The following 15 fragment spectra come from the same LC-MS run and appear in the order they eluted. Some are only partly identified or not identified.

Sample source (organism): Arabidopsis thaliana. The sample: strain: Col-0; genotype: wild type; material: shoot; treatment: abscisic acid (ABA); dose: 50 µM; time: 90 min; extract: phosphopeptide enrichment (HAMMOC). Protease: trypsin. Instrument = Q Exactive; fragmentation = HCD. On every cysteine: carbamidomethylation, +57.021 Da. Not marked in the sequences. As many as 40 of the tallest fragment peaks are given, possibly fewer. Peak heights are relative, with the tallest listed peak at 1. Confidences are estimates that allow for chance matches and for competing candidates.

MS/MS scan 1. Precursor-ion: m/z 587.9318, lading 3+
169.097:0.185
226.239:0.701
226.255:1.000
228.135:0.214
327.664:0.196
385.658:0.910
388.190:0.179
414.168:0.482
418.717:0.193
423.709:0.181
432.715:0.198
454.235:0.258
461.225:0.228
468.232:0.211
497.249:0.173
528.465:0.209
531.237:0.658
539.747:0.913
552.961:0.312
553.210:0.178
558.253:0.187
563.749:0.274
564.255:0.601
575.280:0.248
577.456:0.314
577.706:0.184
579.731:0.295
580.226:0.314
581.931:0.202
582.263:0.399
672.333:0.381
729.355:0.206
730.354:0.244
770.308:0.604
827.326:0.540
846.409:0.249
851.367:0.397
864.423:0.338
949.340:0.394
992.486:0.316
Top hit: APELHTGGTAGPSSNS[+79.9663]AK
Conf.: tentative
Next best: APELHTGGTAGPSS[+79.9663]NSAK [tentative]; APELHTGGTAGPS[+79.9663]SNSAK [doubtful]
Peak annotations, assuming the first: y7 770.308, y7(2+) 385.658, y8 827.326, y8(2+) 414.168, y17(3+) 564.255, b2 169.097, b9 864.423, b9(2+) 432.715, b10(2+) 468.232, b11 992.486, y6-H3PO4 575.280, y7-H3PO4 672.333, y8-H3PO4 729.355, b9-H2O 846.409, b9-H2O(2+) 423.709, prec-H2O(3+) 581.931, prec-H2O(3+)+i 582.263

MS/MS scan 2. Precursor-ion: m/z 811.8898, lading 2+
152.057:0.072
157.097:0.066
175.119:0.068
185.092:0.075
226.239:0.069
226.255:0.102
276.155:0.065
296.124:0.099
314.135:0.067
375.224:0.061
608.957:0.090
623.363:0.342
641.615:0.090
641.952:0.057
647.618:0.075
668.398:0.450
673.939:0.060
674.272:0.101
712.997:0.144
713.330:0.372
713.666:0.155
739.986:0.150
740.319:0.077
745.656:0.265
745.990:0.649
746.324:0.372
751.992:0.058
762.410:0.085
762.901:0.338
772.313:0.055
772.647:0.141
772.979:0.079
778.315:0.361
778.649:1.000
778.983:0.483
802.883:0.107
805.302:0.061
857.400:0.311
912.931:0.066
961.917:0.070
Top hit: KVESGGSET[+79.9663]PPVVEK
Conf.: doubtful
Next best: KVES[+79.9663]GGSETPPVVEK [doubtful]; KVESGGS[+79.9663]ETPPVVEK [doubtful]
Peak annotations, assuming the first: y2 276.155, y3 375.224, y6 668.398, b9-H3PO4 857.400, prec-H3PO4(2+) 762.901, prec-H2O(2+) 802.883

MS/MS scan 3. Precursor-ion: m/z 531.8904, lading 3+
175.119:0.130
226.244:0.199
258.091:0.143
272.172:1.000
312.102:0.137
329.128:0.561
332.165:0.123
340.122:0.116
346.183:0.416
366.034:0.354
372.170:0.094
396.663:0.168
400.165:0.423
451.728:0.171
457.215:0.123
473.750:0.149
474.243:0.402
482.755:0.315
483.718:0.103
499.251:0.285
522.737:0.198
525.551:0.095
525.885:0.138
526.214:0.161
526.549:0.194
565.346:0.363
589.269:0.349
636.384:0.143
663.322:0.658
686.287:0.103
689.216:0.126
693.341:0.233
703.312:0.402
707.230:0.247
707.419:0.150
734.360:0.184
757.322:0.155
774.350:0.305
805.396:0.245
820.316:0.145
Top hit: TVEGRCAVGDY[+79.9663]MR
Conf.: fairly confident
Peak annotations: y1 175.119, y6 820.316, b6 703.312, b7 774.350, b6-NH3 686.287, b7-NH3 757.322, b9-NH3(2+) 457.215, prec-H2O(3+) 525.885, prec-NH3(3+) 526.214, prec-NH3(3+)+i 526.549

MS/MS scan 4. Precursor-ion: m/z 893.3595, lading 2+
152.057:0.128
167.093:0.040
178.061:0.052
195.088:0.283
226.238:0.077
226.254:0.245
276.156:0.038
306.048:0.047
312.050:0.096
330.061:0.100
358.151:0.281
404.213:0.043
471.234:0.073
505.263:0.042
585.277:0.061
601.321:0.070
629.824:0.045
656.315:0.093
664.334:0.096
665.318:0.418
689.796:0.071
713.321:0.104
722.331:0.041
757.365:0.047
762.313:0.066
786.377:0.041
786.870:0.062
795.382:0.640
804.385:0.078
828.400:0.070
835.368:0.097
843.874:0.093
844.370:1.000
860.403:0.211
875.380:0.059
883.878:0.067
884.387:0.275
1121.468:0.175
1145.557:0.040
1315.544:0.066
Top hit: FDS[+79.9663]INSS[+79.9663]RDVTGAEK
Conf.: tentative
Next best: FDS[+79.9663]INS[+79.9663]SRDVTGAEK [tentative]
Peak annotations, assuming the first: y2 276.156, y4 404.213, y5 505.263, y13(2+) 762.313, y11-H3PO4 1145.557, y12-H3PO4(2+) 629.824, y13-H3PO4(2+) 713.321, prec-H3PO4(2+) 844.370

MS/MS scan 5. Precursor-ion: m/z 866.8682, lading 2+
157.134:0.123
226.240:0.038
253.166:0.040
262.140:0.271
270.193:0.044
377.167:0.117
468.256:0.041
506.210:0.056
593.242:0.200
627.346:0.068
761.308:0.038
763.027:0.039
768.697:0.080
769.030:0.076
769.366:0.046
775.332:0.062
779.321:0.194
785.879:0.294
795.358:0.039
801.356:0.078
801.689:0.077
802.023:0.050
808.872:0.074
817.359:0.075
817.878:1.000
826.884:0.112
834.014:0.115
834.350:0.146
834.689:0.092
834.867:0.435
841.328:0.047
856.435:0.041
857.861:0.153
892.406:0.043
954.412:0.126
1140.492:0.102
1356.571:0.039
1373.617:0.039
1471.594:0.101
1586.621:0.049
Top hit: IRS[+79.9663]EM[+15.9949]QIWSEDDK
Conf.: confident
Peak annotations: y2 262.140, y3 377.167, y4 506.210, y5 593.242, y6 779.321, y7 892.406, b2 270.193, b6 841.328, b7 954.412, b8 1140.492, b10 1356.571, b11 1471.594, b12 1586.621, y6-H2O 761.308, b2-NH3 253.166, b4-H3PO4 468.256, b7-H3PO4 856.435, b11-H3PO4 1373.617, prec-H3PO4(2+) 817.878, prec-CH4SO(2+) 834.867, prec-H2O(2+) 857.861

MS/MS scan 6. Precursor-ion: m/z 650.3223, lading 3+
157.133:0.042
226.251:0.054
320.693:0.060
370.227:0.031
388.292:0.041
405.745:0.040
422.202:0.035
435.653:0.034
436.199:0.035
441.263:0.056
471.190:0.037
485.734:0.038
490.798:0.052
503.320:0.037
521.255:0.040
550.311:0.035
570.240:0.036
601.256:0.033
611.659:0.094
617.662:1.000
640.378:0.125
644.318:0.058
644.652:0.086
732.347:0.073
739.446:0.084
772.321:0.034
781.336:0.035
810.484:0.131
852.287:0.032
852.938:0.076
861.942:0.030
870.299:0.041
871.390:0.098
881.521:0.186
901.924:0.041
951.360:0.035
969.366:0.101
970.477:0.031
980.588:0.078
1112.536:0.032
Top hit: S[+79.9663]DSNRETVVAAVHDLKK
Conf.: tentative
Next best: SDS[+79.9663]NRETVVAAVHDLKK [doubtful]
Peak annotations, assuming the first: y3 388.292, y4 503.320, y5 640.378, y5(2+) 320.693, y6 739.446, y6(2+) 370.227, y7 810.484, y7(2+) 405.745, y8 881.521, y8(2+) 441.263, y9 980.588, y9(2+) 490.798, b7 870.299, b7(2+) 435.653, b8 969.366, b10(2+) 570.240, b14(2+) 781.336, b16(2+) 901.924, b7-H3PO4 772.321, b7-H2O 852.287, b8-H3PO4 871.390, b8-H2O 951.360, b8-H3PO4(2+) 436.199, b9-H3PO4(2+) 485.734, b10-H3PO4(2+) 521.255, b11-H3PO4 1112.536, b14-H3PO4(2+) 732.347, b16-H3PO4(2+) 852.938, prec-H3PO4(3+) 617.662, prec-H2O(3+) 644.318, prec-NH3(3+) 644.652

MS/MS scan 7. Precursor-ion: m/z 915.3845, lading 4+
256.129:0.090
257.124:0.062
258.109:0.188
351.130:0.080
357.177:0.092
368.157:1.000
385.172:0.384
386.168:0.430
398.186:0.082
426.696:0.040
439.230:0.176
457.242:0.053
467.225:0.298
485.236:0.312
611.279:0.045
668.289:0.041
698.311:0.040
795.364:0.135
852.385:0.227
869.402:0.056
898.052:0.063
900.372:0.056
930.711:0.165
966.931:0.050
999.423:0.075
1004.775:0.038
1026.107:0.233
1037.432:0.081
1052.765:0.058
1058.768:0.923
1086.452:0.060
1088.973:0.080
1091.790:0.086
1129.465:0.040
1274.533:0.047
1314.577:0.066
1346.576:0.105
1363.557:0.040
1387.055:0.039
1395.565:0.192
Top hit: EQQVPSAEPGEYS[+79.9663]PM[+15.9949]PHHSSLSTSM[+15.9949]GPSSYEGR
Conf.: fairly confident
Peak annotations: y5 611.279, y6 698.311, y7 795.364, y7(2+) 398.186, y8 852.385, y8(2+) 426.696, y9 999.423, y10 1086.452, y12 1274.533, y18(2+) 966.931, y20(2+) 1088.973, y25(2+) 1395.565, y25(3+) 930.711, y29(3+) 1058.768, y30(3+) 1091.790, b2 258.109, b3 386.168, b4 485.236, b8 869.402, y25-H3PO4(2+) 1346.576, y25-CH4SO(2+) 1363.557, y25-NH3(2+) 1387.055, b3-H2O 368.157, b4-H2O 467.225, a4 457.242, int. PSA 256.129, int. QQ 257.124, int. PSAE 385.172

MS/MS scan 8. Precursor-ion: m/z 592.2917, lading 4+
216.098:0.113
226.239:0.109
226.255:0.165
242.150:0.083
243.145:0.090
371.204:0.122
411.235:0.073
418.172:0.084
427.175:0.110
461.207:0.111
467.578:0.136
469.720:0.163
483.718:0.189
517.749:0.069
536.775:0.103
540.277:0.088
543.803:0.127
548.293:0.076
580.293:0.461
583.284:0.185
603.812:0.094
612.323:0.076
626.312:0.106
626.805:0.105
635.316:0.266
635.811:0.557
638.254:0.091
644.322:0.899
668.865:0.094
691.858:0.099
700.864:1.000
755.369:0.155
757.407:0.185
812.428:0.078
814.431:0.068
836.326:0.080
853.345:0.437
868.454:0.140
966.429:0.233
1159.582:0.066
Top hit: NKS[+79.9663]VETNILQSLM[+15.9949]TKPDHSK
Conf.: confident
Peak annotations: y3 371.204, y5 583.284, y7 812.428, y9(2+) 536.775, y10 1159.582, y10(2+) 580.293, y11(2+) 644.322, y12(2+) 700.864, y12(3+) 467.578, y13(2+) 757.407, y14(2+) 814.431, b2 243.145, b5 638.254, b7 853.345, b7(2+) 427.175, b8 966.429, b8(2+) 483.718, y10-CH4SO(2+) 548.293, y11-CH4SO(2+) 612.323, y11-H2O(2+) 635.316, y11-NH3(2+) 635.811, y12-CH4SO(2+) 668.865, y12-H2O(2+) 691.858, b4-H3PO4 411.235, b5-H3PO4 540.277, b7-H3PO4 755.369, b7-NH3 836.326, b7-H2O(2+) 418.172, b8-H3PO4 868.454, int. TN 216.098, int. LQ 242.150

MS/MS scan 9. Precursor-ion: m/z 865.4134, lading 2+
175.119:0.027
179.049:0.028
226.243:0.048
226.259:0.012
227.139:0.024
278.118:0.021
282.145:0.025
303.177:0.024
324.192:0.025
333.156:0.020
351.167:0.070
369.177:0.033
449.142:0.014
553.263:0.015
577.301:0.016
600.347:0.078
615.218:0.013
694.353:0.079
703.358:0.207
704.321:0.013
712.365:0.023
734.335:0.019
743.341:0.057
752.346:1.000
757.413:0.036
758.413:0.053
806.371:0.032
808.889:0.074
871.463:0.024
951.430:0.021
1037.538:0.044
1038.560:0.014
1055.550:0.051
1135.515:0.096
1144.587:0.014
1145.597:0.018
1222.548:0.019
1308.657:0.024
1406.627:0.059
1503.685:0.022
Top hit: [+42.0106]-ALPPSS[+79.9663]PSPSSPSLQR
Conf.: doubtful
Next best: [+42.0106]-ALPPSSPSPSS[+79.9663]PSLQR [doubtful]; [+42.0106]-ALPPSSPS[+79.9663]PSSPSLQR [doubtful]; [+42.0106]-ALPPSSPSPS[+79.9663]SPSLQR [doubtful]
Peak annotations, assuming the first: y1 175.119, y2 303.177, y5 600.347, y8 871.463, y10 1055.550, y11 1222.548, y13 1406.627, y14 1503.685, y14(2+) 752.346, y15(2+) 808.889, b2 227.139, b3 324.192, y10-H2O 1037.538, y13-H3PO4 1308.657, y14-H3PO4(2+) 703.358, y14-H2O(2+) 743.341, b6-H3PO4 577.301, int. PPS 282.145, int. PSPS 369.177, int. PPSS[+79.9663] 449.142, int. PSPSSP 553.263

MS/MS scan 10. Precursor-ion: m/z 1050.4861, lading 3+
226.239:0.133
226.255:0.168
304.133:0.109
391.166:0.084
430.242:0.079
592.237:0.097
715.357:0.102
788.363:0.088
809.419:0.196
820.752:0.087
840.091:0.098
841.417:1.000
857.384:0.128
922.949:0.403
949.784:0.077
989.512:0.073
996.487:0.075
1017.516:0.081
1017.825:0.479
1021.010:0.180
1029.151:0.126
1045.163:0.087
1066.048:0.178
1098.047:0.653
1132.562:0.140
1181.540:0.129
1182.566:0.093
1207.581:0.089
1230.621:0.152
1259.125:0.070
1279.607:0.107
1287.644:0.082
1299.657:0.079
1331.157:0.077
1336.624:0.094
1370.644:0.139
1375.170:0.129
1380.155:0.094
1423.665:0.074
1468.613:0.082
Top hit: GM[+15.9949]VSSGGPVS[+79.9663]PGPVYPGGRPGAGGLM[+15.9949]PGMPGTR
Conf.: fairly confident
Peak annotations: y4 430.242, y7 715.357, y18(2+) 841.417, y19(2+) 922.949, y21(2+) 1021.010, y23(2+) 1098.047, y24(2+) 1181.540, y26(2+) 1279.607, y28(2+) 1336.624, y29(2+) 1380.155, y30(2+) 1423.665, b3 304.133, b4 391.166, b7 592.237, b9 788.363, b15 1468.613, y18-CH4SO(2+) 809.419, y23-CH4SO(2+) 1066.048, y24-H3PO4(2+) 1132.562, y26-H3PO4(2+) 1230.621, y27-H3PO4(2+) 1259.125, y28-H3PO4(2+) 1287.644, y29-H3PO4(2+) 1331.157, b10-H3PO4 857.384, b14-H3PO4 1207.581, b15-H3PO4 1370.644, prec-H3PO4(3+) 1017.825, prec-CH4SO(3+) 1029.151

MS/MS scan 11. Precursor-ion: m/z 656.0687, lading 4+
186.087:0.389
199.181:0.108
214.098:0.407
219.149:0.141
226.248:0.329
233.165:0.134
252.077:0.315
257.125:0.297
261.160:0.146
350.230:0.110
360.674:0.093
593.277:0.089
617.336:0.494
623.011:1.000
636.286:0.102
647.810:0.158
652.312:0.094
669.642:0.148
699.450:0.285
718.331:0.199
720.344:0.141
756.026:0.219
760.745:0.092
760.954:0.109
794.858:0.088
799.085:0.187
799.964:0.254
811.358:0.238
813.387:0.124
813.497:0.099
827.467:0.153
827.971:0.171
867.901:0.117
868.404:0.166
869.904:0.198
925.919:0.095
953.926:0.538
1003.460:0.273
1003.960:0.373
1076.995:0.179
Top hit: GQAVLFVGDLSYADRYPNHDNNR
Conf.: fairly confident
Peak annotations: y9(2+) 593.277, y13(2+) 811.358, y14(2+) 867.901, y16(2+) 953.926, y16(3+) 636.286, y17(2+) 1003.460, y18(2+) 1076.995, y18(3+) 718.331, y19(3+) 756.026, b2 186.087, b3 257.125, y14(2+)+i 868.404, y17(2+)+i 1003.960

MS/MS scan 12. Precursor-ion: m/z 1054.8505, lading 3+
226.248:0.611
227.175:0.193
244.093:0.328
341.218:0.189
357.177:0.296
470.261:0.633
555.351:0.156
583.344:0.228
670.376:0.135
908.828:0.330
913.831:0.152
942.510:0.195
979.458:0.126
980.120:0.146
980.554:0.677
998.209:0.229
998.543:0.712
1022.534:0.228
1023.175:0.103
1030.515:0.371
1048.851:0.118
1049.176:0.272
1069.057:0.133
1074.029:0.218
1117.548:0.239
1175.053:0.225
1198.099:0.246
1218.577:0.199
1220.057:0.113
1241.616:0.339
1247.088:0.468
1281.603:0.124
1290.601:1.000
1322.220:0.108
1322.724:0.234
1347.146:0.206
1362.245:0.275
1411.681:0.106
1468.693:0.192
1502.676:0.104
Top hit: LINELSGSDSSPTTNTIERS[+79.9663]PPPVQSLSR
Conf.: leaning
Next best: LINELSGSDSSPTTNT[+79.9663]IERSPPPVQSLSR [doubtful]; LINELSGSDSSPTT[+79.9663]NTIERSPPPVQSLSR [doubtful]
Peak annotations, assuming the first: y9 980.554, y18(2+) 1030.515, y19(2+) 1074.029, y20(2+) 1117.548, y21(2+) 1175.053, y22(2+) 1218.577, y23(2+) 1247.088, y24(2+) 1290.601, y25(2+) 1347.146, y27(2+) 1468.693, y27(3+) 979.458, b2 227.175, b3 341.218, b4 470.261, b5 583.344, b6 670.376, y23-H3PO4(2+) 1198.099, y24-H3PO4(2+) 1241.616, y24-H2O(2+) 1281.603, a5 555.351, prec-H2O(3+) 1048.851, prec-NH3(3+) 1049.176, int. NE 244.093, int. INE 357.177

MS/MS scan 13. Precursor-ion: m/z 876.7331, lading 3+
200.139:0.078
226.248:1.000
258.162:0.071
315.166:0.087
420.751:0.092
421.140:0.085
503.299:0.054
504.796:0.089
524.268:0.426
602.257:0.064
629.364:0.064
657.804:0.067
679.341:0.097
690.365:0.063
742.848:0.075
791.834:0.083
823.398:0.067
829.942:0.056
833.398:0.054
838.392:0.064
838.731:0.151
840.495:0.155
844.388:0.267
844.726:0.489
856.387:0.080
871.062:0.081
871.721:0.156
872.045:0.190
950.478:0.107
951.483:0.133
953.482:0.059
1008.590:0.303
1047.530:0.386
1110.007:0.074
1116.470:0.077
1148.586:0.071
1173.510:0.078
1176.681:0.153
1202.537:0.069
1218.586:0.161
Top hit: LSAS[+79.9663]PGPSPSNQYNTPPYGIGNMAK
Conf.: doubtful
Next best: LSASPGPS[+79.9663]PSNQYNTPPYGIGNMAK [doubtful]; LS[+79.9663]ASPGPSPSNQYNTPPYGIGNMAK [doubtful]
Peak annotations, assuming the first: y7 690.365, y9 950.478, y10 1047.530, y10(2+) 524.268, y11 1148.586, y2-H2O 200.139, b8-H3PO4 679.341, prec-NH3(3+) 871.062

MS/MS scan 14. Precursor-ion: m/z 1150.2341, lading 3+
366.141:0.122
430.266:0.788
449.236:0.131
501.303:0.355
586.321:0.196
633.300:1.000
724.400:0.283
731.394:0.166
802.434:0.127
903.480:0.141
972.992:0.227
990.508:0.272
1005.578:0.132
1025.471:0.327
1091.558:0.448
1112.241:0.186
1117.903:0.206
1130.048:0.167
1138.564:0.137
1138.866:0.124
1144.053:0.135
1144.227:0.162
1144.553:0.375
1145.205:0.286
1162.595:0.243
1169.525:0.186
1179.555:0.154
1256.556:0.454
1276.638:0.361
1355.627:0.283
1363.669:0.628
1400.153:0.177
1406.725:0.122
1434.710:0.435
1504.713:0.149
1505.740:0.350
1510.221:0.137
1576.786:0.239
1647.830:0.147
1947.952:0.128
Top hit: GKPLEQAPLASSS[+79.9663]SAPSLAAAASNATSTATEAPSVK
Conf.: doubtful
Next best: GKPLEQAPLASS[+79.9663]SSAPSLAAAASNATSTATEAPSVK [doubtful]; GKPLEQAPLAS[+79.9663]SSSAPSLAAAASNATSTATEAPSVK [doubtful]; GKPLEQAPLASSSS[+79.9663]APSLAAAASNATSTATEAPSVK [doubtful]
Peak annotations, assuming the first: y4 430.266, y5 501.303, y7 731.394, y8 802.434, y9 903.480, y10 990.508, y11 1091.558, y12 1162.595, y13 1276.638, y14 1363.669, y15 1434.710, y16 1505.740, y17 1576.786, y18 1647.830, y21(2+) 972.992, b7 724.400, b10 1005.578, b15 1504.713, b24(2+) 1144.053, b32(2+) 1510.221, y25-H3PO4(2+) 1130.048, b15-H3PO4 1406.725, prec-H2O(3+) 1144.227, prec-NH3(3+) 1144.553

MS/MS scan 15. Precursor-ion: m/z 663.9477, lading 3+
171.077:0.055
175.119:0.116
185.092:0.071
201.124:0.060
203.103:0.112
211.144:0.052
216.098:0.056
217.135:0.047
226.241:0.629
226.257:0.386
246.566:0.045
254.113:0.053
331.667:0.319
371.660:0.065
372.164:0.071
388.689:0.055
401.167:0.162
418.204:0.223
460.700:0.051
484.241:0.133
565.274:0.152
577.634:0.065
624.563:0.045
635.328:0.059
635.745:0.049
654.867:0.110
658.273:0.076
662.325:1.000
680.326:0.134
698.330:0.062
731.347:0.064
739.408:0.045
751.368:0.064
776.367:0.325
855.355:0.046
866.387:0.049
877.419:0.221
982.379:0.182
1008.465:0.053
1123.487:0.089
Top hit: TTS[+79.9663]EPSLADMTNPFGGER
Conf.: tentative
Next best: TTSEPS[+79.9663]LADMTNPFGGER [doubtful]
Peak annotations, assuming the first: y1 175.119, y4 418.204, y5 565.274, y6 662.325, y6(2+) 331.667, y7 776.367, y7(2+) 388.689, y8 877.419, y9 1008.465, y10 1123.487, b2 203.103, b9 982.379, b2-H2O 185.092, b4-H3PO4 401.167, b7-H3PO4 698.330, prec-NH3(3+) 658.273, int. SL 201.124, int. TN 216.098, int. PSLAD 484.241